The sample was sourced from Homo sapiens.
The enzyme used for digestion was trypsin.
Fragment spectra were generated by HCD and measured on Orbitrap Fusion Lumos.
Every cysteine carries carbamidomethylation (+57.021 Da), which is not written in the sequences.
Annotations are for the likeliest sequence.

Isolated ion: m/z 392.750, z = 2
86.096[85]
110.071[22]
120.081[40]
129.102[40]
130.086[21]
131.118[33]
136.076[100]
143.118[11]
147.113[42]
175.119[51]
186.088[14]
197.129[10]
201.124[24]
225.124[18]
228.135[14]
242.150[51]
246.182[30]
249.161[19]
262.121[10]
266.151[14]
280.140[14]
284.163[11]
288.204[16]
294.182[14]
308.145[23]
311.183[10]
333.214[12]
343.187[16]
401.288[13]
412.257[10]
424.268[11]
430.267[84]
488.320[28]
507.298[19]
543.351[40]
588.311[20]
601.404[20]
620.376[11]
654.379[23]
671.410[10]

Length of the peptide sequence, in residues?
Peptide length = 7 residues.

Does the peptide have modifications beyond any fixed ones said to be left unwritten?
Modifications to report: none.

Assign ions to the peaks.
147.113 is y1 +K | 246.182 is y2 +V | 333.214 is y3 +S | 430.267 is y4 +P | 543.351 is y5 +I | 671.410 is y6 +Q | 242.150 is b2 +LQ | 129.102 is y1-H2O | 130.086 is y1-NH3 | 412.257 is y4-H2O | 654.379 is y6-NH3 | 225.124 is b2-NH3 | 620.376 is b6-H2O | 266.151 is int(PSV-H2O) | 284.163 is int(PSV) | 86.096 is imm. L/I

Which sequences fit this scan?
LQIPSVK
How sure: 0.99

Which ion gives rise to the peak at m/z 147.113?
m/z 147.113 represents y1, namely the last residue (K), charge 1+.

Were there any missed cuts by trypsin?
No.

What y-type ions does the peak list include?
y1, y2, y3, y4, y5 and y6.

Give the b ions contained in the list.
b2.